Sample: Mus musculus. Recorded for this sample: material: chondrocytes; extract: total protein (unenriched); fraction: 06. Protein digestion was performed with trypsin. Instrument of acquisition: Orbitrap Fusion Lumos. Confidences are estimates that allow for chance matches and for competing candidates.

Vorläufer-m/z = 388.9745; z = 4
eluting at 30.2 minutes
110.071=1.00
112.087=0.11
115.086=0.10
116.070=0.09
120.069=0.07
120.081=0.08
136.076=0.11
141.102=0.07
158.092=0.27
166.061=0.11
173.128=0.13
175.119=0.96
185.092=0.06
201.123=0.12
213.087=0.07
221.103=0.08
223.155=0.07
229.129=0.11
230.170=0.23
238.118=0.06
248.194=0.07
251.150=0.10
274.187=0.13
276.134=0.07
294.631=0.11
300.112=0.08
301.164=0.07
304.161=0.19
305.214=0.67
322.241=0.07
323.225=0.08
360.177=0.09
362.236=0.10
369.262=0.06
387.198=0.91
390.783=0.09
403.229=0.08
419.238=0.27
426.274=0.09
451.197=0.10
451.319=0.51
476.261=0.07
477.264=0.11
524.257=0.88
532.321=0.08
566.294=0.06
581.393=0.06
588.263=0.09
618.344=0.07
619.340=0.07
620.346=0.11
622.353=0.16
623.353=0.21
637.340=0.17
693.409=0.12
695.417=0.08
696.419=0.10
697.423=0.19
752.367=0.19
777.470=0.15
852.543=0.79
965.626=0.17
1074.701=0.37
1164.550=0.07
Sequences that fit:
1) [TMTpro]-K[TMTpro]DLHM[Oxidation]ER - 99%
Mods: a TMTpro tag on the N-terminus, a TMTpro tag on K1 and oxidation on M5; Precursor mass error: +0.0 ppm; Share of listed intensity explained: 54%; Observed mass: 1551.869 Da; Order not shown by the fragments: none
Peak identities: 110.071 imm(H) | 112.087 imm(R-NH3) | 158.092 y1-NH3 | 175.119 y1 | 294.631 y4++ | 304.161 y2 | 305.214 cleaved tag | 369.262 b1++ | 387.198 y3-CH4SO | 451.197 y3 | 524.257 y4-CH4SO | 637.340 y5-CH4SO | 752.367 y6-CH4SO | 852.543 b2 | 965.626 b3